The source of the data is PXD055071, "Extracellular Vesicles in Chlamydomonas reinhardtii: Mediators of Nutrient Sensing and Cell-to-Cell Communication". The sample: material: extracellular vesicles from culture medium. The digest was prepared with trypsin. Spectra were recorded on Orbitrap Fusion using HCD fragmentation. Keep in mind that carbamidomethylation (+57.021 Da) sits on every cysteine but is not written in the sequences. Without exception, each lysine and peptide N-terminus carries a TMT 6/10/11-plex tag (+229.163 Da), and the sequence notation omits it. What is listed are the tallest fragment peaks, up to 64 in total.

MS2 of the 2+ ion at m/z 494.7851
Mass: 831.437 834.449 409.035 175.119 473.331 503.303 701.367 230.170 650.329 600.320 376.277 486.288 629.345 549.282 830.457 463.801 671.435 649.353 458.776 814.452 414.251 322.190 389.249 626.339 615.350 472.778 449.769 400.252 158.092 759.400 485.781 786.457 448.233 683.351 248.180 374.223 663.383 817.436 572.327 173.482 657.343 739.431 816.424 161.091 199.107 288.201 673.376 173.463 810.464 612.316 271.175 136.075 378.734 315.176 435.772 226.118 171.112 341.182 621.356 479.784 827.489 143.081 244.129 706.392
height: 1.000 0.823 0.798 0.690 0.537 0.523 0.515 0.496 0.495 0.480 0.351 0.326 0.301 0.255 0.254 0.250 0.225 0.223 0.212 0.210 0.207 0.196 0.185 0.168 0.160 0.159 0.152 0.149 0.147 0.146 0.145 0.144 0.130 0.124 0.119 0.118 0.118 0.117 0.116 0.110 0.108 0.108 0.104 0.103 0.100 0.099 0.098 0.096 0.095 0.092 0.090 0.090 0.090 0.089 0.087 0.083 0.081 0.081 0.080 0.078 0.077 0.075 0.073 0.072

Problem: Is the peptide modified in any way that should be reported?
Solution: None to report.

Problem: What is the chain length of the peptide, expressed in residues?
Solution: Residues: 7.

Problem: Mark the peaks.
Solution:
- 158.092: y_1-17
- 175.119: y_1
- 230.170: intact tag
- 271.175: y_2-17
- 288.201: y_2
- 374.223: b_2
- 389.249: y_3
- 485.781: parent-18^2
- 572.327: a_4
- 600.320: b_4
- 615.350: y_5
- 673.376: a_5
- 683.351: b_5-18
- 701.367: b_5
- 786.457: a_6
- 814.452: b_6

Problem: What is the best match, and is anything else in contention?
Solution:
1. GSPETLR [85%]

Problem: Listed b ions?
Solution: b2, b4, b5 and b6.